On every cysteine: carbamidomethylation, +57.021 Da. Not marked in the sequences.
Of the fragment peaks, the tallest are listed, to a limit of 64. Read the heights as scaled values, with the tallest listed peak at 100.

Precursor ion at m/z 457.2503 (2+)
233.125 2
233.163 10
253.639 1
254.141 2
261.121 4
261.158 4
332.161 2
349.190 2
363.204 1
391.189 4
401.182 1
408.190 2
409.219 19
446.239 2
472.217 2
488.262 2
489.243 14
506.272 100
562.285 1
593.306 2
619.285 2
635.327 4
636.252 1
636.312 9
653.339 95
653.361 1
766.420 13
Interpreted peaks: 409.22 y3 +YAR, 506.27 y4 +P, 253.64 y4(2+), 653.34 y5 +F, 766.42 y6 +L, 261.16 b2 +FL, 488.26 y4-H2O, 489.24 y4-NH3, 636.31 y5-NH3, 233.16 a2, 261.12 internal PY, 332.16 internal PYA, 408.19 internal FPY
Match: FLFPYAR, probability 0.99
Modifications: none; Calculated monoisotopic mass: 912.4858 Da; Error: +0.3 ppm; Intensity explained: 91%; Bonds covered: 4 of 6; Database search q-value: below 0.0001; From protein: Protein-export protein SecB (secB, B8GW20); Protein's organism: Caulobacter vibrioides; Residues whose order the peaks leave open: Y5-R7

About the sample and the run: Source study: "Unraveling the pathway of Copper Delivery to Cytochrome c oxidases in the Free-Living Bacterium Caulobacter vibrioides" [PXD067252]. This sample is of Caulobacter vibrioides NA1000 origin. The sample: strain: NA1000; material: whole cells. The sample was digested using trypsin. Note that the instrument was timsTOF Pro.